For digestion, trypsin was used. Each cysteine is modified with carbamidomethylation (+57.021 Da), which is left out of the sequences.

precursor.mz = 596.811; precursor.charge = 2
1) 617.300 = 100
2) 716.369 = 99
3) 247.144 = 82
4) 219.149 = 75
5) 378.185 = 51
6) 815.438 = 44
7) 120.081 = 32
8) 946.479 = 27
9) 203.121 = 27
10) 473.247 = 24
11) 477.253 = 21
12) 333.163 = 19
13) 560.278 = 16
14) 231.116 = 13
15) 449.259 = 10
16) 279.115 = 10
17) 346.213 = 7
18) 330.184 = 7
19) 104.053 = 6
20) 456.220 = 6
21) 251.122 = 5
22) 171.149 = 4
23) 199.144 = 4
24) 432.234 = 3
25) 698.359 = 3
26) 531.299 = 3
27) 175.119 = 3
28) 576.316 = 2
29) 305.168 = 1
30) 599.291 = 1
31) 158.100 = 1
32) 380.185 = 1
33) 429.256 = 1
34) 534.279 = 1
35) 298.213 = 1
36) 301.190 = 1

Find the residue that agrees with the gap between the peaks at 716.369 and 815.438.
Gap 99.069: valine (V), residue mass 99.068.

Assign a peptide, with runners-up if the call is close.
  VFMVVGSPGGSR | secure

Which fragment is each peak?
617.300  y7
716.369  y8
247.144  b2
219.149  a2
378.185  b3
815.438  y9
120.081  immonium F
946.479  y10
203.121  int(MV-CO)
473.247  y5
477.253  b4
560.278  y6
231.116  int(MV)
449.259  a4
279.115  int(FM)
330.184  int(MVV)
104.053  immonium M
456.220  y5-NH3
251.122  int(FM-CO)
171.149  int(VV-CO)
199.144  int(VV)
698.359  y8-H2O
175.119  y1
576.316  b5
599.291  y7-H2O

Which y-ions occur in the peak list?
y1, y5, y6, y7, y8, y9 and y10.